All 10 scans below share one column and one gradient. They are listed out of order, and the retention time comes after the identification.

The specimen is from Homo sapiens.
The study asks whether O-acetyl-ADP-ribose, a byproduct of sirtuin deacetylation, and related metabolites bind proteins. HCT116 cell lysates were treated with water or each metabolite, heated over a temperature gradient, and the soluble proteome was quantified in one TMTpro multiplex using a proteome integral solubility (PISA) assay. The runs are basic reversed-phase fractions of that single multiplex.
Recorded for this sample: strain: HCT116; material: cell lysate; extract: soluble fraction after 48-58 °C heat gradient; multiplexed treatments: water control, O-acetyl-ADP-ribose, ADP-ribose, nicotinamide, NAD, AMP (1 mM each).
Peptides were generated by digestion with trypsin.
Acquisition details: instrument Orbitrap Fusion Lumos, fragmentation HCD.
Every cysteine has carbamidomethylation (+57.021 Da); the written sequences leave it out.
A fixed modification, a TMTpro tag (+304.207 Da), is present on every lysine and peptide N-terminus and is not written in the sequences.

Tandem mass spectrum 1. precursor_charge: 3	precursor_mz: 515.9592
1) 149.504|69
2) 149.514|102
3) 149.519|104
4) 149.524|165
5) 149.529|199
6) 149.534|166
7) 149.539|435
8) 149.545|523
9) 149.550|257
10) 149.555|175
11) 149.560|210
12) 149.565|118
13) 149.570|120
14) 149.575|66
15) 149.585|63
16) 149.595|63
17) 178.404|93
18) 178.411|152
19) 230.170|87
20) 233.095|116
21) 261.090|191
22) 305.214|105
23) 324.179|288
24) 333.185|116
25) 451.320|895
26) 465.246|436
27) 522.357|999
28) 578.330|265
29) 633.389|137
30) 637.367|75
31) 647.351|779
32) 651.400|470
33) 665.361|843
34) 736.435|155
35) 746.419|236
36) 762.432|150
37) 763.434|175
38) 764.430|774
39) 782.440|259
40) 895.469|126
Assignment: CLSVMEAK
Assignment confidence: very high
Fragment matches: 233.10 ME-28 internal; 261.09 ME internal; 305.21 cleaved tag; 451.32 y1; 465.25 b1; 522.36 y2; 578.33 b2; 633.39 y3-18; 637.37 a3; 647.35 b3-18; 651.40 y3; 665.36 b3; 736.44 a4; 746.42 b4-18; 764.43 b4; 782.44 y4; 895.47 b5
Recorded at 34.1 min

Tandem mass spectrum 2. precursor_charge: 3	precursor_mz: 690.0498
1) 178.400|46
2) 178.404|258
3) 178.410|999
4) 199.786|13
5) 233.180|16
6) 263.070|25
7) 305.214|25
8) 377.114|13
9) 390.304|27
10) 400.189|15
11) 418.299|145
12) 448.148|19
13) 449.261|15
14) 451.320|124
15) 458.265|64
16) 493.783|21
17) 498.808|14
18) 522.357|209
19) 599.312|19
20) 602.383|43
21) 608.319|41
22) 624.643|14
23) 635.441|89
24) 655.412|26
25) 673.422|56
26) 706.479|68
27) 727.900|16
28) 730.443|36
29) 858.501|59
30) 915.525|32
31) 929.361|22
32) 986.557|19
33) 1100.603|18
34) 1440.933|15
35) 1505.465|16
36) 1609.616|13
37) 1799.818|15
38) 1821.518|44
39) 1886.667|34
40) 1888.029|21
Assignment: LPSAGQGANDM(+15.99)ALAK
Assignment confidence: very high
Fragment matches: 305.21 cleaved tag; 377.11 NDM(+15.99) internal; 390.30 a1; 418.30 b1; 448.15 ANDM(+15.99) internal; 451.32 y1; 522.36 y2; 602.38 b3; 635.44 y3; 655.41 b4-18; 673.42 b4; 706.48 y4; 730.44 b5; 858.50 b6; 915.53 b7; 986.56 b8; 1100.60 b9
Recorded at 28.6 min

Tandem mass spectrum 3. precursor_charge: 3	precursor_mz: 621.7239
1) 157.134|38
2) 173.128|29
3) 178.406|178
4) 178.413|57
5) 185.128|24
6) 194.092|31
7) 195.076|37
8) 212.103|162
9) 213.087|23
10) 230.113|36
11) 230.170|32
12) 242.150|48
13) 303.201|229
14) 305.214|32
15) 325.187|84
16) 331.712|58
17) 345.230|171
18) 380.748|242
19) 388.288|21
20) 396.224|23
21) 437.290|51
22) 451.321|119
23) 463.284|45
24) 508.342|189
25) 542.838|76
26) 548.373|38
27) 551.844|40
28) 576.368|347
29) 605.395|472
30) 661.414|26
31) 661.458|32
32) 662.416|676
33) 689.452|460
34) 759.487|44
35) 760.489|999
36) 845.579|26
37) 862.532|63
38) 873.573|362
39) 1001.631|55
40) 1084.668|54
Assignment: GTLIAIQTVGPGK
Assignment confidence: very high
Fragment matches: 157.13 IA-28 internal; 185.13 IA internal; 212.10 GPG internal; 230.11 QT internal; 242.15 IQ internal; 303.20 y3(2+); 305.21 cleaved tag; 331.71 y4(2+); 451.32 y1; 463.28 b2; 508.34 y2; 548.37 a3; 576.37 b3; 605.40 y3; 661.46 a4; 662.42 y4; 689.45 b4; 760.49 b5; 845.58 a6; 862.53 y6; 873.57 b6; 1001.63 b7; 1084.67 b8-18
Recorded at 62.8 min

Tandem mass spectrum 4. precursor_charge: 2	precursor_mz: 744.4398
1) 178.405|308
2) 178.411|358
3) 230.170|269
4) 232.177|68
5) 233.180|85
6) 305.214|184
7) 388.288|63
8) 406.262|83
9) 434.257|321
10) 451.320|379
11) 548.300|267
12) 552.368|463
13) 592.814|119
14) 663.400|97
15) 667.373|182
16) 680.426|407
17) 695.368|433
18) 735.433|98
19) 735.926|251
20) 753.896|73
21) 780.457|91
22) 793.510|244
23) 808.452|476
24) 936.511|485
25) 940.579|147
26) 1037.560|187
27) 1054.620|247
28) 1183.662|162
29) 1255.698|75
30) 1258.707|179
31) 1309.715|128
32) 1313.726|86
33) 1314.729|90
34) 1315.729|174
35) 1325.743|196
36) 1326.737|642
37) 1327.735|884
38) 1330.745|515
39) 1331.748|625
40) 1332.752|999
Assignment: ENFLQTK
Assignment confidence: very high
Fragment matches: 305.21 cleaved tag; 406.26 a1; 434.26 b1; 451.32 y1; 548.30 b2; 552.37 y2; 663.40 y3-17; 667.37 a3; 680.43 y3; 695.37 b3; 735.43 parent-18(2+); 735.93 parent-17(2+); 780.46 a4; 793.51 y4; 808.45 b4; 936.51 b5; 940.58 y5; 1037.56 b6; 1054.62 y6
Recorded at 29.8 min

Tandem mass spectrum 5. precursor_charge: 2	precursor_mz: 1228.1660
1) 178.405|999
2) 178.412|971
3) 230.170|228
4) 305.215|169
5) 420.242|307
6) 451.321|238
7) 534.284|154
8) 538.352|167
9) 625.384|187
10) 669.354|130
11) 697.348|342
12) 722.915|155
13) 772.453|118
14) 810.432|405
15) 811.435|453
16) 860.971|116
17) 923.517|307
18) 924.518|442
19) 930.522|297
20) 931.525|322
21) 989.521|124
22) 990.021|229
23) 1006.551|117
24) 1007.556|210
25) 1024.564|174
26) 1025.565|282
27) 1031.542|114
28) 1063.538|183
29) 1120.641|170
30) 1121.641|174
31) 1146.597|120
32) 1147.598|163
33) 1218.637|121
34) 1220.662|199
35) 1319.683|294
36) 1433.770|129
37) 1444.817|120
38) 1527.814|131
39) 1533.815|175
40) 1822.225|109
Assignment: DNYLLTITATDGTFSSK
Assignment confidence: very high
Fragment matches: 305.22 cleaved tag; 420.24 b1; 451.32 y1; 534.28 b2; 538.35 y2; 625.38 y3; 669.35 a3; 697.35 b3; 772.45 y4; 810.43 b4; 923.52 b5; 930.52 y6; 931.53 y6 M+1; 1006.55 b6-18; 1024.56 b6; 1146.60 y8; 1147.60 y8 M+1
Recorded at 81.0 min

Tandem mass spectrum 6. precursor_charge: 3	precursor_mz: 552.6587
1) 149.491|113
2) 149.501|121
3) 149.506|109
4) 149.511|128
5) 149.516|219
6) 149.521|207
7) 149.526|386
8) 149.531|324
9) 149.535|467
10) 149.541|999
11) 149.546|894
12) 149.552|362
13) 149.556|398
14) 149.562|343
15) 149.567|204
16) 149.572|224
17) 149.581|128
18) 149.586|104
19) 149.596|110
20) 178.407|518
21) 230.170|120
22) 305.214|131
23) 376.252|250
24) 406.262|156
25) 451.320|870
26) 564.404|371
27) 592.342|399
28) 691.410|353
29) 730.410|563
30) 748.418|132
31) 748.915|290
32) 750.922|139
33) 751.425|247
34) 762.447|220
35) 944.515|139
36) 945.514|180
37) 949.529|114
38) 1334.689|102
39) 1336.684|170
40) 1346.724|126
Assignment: TWVASNEIK
Assignment confidence: very high
Fragment matches: 305.21 cleaved tag; 406.26 b1; 451.32 y1; 564.40 y2; 592.34 b2; 691.41 b3; 762.45 b4; 945.51 b6-18
Recorded at 35.6 min

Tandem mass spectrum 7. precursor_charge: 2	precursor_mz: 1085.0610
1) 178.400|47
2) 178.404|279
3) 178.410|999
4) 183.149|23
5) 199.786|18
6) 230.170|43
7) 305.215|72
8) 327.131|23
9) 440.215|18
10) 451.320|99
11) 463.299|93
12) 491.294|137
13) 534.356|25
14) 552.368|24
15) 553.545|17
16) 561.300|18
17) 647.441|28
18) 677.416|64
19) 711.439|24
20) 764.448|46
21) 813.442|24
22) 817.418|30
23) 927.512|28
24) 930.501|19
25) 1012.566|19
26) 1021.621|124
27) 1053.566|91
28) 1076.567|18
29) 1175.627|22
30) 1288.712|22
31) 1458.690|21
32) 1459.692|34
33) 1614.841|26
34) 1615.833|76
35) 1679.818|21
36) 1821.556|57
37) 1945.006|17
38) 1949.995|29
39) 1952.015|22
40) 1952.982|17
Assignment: WPNDIYYSDLM(+15.99)K
Assignment confidence: very high
Fragment matches: 305.22 cleaved tag; 451.32 y1; 463.30 a1; 491.29 b1; 534.36 y2-64; 647.44 y3-64; 711.44 y3; 817.42 b4; 930.50 b5; 1012.57 y6-64; 1076.57 y6; 1175.63 y7-64; 1288.71 y8-64; 1458.69 b9; 1459.69 b9 M+1; 1614.84 y11-64
Recorded at 67.2 min

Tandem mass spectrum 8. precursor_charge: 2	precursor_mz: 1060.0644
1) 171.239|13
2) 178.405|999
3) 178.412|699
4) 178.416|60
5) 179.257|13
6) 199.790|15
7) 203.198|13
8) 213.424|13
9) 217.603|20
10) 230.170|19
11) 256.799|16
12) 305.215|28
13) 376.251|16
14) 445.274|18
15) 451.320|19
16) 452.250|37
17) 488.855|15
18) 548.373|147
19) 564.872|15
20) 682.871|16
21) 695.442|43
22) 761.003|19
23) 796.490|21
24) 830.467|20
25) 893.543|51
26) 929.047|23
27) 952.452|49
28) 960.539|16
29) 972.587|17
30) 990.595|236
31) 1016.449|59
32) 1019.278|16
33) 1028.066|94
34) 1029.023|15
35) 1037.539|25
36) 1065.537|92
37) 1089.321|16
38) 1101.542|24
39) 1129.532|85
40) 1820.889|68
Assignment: M(+15.99)GPSYCLPPTFPK
Assignment confidence: very high
Fragment matches: 305.22 cleaved tag; 445.27 b2-64; 451.32 y1; 452.25 b1; 548.37 y2; 695.44 y3; 796.49 y4; 893.54 y5; 952.45 b6-64; 972.59 y6-18; 990.60 y6; 1016.45 b6; 1028.07 parent-64(2+); 1065.54 b7-64; 1101.54 a7; 1129.53 b7
Recorded at 60.7 min

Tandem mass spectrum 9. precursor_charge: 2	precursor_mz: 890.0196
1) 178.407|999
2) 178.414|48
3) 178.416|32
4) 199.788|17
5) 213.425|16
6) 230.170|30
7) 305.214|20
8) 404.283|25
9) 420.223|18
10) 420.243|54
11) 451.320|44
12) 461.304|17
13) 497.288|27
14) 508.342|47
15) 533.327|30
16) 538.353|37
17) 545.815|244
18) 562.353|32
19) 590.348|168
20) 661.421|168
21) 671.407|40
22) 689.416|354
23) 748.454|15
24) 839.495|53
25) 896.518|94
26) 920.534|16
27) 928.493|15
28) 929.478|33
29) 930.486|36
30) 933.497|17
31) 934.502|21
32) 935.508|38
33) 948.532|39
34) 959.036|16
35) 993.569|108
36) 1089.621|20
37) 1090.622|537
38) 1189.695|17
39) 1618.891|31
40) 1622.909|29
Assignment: DLGVPPGPAYGK
Assignment confidence: very high
Fragment matches: 305.21 cleaved tag; 420.22 PPGPA internal; 420.24 b1; 451.32 y1; 497.29 y7(2+); 508.34 y2; 533.33 b2; 545.82 y8(2+); 562.35 a3; 590.35 b3; 661.42 a4; 671.41 y3; 689.42 b4; 839.50 y5; 896.52 y6; 993.57 y7; 1090.62 y8; 1189.70 y9
Recorded at 39.9 min

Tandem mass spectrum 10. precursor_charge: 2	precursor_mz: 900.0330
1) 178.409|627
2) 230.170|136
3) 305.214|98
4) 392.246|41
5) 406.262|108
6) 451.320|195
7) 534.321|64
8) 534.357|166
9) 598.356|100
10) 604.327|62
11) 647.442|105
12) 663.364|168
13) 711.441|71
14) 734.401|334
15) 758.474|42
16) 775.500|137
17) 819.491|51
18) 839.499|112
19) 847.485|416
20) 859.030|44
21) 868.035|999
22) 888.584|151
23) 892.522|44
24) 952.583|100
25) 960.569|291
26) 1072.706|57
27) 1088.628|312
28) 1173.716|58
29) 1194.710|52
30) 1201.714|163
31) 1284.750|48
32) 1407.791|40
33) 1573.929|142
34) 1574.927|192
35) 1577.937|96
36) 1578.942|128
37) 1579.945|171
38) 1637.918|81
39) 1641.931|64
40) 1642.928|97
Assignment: TQEAIIQIM(+15.99)K
Assignment confidence: very high
Fragment matches: 305.21 cleaved tag; 406.26 b1; 451.32 y1; 534.32 b2; 534.36 y2-64; 598.36 y2; 647.44 y3-64; 663.36 b3; 711.44 y3; 734.40 b4; 775.50 y4-64; 819.49 a5; 839.50 y4; 847.49 b5; 868.04 parent-64(2+); 888.58 y5-64; 952.58 y5; 960.57 b6; 1072.71 y7-64; 1088.63 b7; 1173.72 a8; 1201.71 b8; 1284.75 b9-64
Recorded at 46.0 min